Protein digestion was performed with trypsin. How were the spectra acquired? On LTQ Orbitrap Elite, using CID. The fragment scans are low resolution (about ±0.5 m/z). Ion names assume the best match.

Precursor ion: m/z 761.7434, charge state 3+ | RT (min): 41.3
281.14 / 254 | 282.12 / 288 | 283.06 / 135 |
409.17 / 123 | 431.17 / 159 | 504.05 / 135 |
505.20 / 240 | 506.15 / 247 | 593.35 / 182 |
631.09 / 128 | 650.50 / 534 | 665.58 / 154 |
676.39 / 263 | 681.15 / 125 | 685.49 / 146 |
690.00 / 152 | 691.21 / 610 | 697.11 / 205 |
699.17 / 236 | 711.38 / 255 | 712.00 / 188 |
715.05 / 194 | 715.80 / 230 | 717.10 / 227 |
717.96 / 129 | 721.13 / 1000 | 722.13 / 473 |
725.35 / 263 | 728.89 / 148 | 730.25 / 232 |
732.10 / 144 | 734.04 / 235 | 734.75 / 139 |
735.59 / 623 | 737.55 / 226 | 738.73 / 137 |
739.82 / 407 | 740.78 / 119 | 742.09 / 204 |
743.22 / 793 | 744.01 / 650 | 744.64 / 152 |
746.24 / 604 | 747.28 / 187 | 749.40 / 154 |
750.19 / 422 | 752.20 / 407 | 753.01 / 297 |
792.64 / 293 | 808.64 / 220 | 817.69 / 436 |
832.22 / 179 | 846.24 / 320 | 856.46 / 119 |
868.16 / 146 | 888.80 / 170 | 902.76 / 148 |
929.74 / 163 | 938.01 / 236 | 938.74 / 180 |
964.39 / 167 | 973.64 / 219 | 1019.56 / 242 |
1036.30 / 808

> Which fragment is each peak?
409.17 is y3; 593.35 is y5; 650.50 is y6; 856.46 is y16++; 1036.30 is y19++; 691.21 is y19+++; 690.00 is b12++; 817.69 is b15++; 846.24 is b16++; 902.76 is b17++; 973.64 is b19++; 792.64 is y8 or y15++; 938.01 is y17++ or b18++

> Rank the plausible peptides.
IVPVYKGNYEQSLAAGIAAYR (confidence 99%)

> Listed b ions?
b12, b15, b16, b17 and b19.